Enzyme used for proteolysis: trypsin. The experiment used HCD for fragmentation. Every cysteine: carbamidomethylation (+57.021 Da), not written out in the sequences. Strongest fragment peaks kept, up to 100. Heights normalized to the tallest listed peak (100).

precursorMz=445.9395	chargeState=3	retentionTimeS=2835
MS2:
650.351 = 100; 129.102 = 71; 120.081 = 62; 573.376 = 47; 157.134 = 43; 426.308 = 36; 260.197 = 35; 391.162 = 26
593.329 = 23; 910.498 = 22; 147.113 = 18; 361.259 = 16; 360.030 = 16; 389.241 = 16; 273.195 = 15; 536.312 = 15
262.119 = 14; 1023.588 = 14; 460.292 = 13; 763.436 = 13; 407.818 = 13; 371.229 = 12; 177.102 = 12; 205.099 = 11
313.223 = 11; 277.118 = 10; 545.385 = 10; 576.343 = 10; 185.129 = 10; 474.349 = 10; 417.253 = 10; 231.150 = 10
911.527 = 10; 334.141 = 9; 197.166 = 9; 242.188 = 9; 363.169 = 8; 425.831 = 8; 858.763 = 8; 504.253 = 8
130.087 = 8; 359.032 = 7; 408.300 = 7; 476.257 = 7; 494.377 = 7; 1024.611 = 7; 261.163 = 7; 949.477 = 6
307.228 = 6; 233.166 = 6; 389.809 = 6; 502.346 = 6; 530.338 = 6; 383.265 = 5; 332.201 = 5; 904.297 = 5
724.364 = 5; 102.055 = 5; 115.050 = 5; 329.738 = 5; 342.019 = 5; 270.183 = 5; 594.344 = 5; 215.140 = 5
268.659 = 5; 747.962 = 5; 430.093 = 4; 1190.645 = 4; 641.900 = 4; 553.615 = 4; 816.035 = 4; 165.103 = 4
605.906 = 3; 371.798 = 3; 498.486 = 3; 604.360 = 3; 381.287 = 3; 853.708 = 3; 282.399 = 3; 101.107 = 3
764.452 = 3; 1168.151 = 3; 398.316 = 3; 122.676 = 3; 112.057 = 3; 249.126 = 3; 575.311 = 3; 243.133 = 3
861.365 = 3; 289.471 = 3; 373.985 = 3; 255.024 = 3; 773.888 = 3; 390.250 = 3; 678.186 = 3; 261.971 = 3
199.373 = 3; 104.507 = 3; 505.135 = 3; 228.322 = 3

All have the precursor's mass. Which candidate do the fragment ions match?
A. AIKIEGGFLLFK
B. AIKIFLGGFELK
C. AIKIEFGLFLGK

Answer: B (AIKIFLGGFELK). Matching b and y ions: 7 for A, 15 for B and 7 for C.

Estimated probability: 0.99
Interpreted peaks: 101.107 imm K | 102.055 imm E | 115.050 internal-GG | 120.081 imm F | 129.102 y1-H2O | 130.087 y1-NH3 | 147.113 y1 | 157.134 a2 | 177.102 internal-GF-CO | 185.129 b2 | 205.099 internal-GF | 215.140 internal-EL-CO | 242.188 y2-H2O | 243.133 internal-EL | 260.197 y2 | 262.119 internal-GGF | 268.659 y4++ | 277.118 internal-FE | 313.223 b3 | 334.141 internal-GFE | 371.229 y3-H2O | 389.241 y3 | 391.162 internal-GGFE | 398.316 a4 | 408.300 b4-H2O | 426.308 b4 | 536.312 y4 | 545.385 a5 | 573.376 b5 | 576.343 y10++ | 593.329 y5 | 650.351 y6 | 763.436 y7 | 910.498 y8 | 1023.588 y9